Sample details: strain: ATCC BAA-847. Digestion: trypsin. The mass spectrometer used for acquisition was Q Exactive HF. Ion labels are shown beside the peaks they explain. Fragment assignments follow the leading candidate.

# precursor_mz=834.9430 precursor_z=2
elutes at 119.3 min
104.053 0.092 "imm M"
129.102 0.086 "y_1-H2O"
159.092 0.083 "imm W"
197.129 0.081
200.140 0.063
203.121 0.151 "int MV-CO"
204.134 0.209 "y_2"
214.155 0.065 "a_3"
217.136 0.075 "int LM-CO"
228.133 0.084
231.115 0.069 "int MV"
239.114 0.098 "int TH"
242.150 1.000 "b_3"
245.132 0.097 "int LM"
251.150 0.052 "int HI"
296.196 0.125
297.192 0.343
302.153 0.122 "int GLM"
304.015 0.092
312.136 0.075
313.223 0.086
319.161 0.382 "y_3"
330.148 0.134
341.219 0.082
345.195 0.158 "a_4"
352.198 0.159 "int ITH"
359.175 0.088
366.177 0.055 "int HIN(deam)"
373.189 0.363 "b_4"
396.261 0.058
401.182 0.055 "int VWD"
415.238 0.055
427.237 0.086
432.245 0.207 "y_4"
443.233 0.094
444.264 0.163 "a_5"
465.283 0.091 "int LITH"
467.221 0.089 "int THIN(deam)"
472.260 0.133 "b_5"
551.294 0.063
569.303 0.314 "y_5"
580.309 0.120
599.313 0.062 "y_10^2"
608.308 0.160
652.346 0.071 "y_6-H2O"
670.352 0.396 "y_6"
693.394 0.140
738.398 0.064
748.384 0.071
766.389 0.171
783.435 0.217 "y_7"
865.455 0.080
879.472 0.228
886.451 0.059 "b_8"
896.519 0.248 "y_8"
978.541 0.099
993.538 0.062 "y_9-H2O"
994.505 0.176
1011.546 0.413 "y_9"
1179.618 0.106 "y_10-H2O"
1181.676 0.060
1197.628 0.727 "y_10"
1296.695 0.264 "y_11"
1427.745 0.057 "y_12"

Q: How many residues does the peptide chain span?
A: Residues: 15.

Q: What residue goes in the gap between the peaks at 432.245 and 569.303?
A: The separation is 137.058, consistent with histidine (H) at residue mass 137.059.

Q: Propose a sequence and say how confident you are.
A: AGLMVWDLITHIN(deam)GK (confidence 99%)